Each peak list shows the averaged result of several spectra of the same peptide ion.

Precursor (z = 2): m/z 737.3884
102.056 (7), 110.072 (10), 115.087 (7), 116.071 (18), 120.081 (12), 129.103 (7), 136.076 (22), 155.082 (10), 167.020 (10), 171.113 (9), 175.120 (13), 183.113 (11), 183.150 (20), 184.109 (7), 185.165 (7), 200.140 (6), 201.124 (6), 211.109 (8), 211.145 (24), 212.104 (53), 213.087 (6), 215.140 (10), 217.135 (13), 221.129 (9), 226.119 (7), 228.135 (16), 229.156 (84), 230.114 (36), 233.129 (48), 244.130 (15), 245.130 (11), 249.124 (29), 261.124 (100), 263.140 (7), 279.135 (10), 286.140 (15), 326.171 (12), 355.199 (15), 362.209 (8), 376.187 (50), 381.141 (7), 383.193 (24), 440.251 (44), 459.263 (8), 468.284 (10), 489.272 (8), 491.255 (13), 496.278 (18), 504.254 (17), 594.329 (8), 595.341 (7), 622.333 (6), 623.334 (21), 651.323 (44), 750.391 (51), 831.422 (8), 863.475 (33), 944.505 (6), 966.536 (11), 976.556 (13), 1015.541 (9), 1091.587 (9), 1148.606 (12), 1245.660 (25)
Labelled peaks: 750.391 [y6], 651.323 [y5], 863.475 [y7], 1245.660 [y11], 383.193 [b4], 623.334 [y11^2], 496.278 [int PGDLL], 504.254 [y4], 286.140 [int GDL], 355.199 [a4], 976.556 [y8], 175.120 [y1], 120.081 [imm(F)], 326.171 [b3], 1148.606 [y10], 1091.587 [y9], 211.109 [b2-H2O], 595.341 [int PGDLLV], 201.124 [a2]
Best candidate: LN[+0.9840]PGDLLVFNNTR, near certain
Modified residues: deamidation on N2; Theoretical neutral mass: 1472.7623 Da; Matched intensity: 30%

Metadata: The specimen is from Escherichia coli. Fragmentation used: HCD.